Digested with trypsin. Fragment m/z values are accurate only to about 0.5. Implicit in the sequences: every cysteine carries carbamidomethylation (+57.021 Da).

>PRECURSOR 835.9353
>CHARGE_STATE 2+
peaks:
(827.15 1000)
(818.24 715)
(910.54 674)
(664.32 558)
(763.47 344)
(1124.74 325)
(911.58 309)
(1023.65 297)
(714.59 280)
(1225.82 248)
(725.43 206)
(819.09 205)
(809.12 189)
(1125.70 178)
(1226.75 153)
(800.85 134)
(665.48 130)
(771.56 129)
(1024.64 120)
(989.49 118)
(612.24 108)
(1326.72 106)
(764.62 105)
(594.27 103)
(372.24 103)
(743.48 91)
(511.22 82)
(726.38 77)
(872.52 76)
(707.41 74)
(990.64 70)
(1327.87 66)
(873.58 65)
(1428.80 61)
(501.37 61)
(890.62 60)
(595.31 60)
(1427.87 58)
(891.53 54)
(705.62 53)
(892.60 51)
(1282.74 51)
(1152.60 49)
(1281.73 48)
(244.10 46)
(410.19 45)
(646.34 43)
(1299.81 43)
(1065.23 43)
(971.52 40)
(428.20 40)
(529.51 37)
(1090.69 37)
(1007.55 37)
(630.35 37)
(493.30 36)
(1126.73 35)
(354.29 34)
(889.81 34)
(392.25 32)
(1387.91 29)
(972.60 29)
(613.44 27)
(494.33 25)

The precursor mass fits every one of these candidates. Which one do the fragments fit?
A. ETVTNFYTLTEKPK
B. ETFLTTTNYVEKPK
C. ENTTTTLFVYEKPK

ENTTTTLFVYEKPK (C).

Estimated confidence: 0.99
Ions assigned: y3-H2O at 354.29; y3 at 372.24; b4-H2O at 428.20; y4 at 501.37; b6-H2O at 630.35; y5-H2O at 646.34; y5 at 664.32; y5 isotope at 665.48; y12 2+ or b12 2+ at 714.59; b7-H2O at 743.48; y6 at 763.47; y6 isotope at 764.62; y13 2+ at 771.56; precursor-H2O 2+ at 827.15; y7 at 910.54; y7 isotope at 911.58; b9-H2O at 989.49; b9 at 1007.55; y8 at 1023.65; y8 isotope at 1024.64; y9 at 1124.74; y9 isotope at 1125.70; b10-H2O at 1152.60; y10 at 1225.82; y10 isotope at 1226.75; b11-H2O at 1281.73; b11-NH3 at 1282.74; y11 at 1326.72; y11 isotope at 1327.87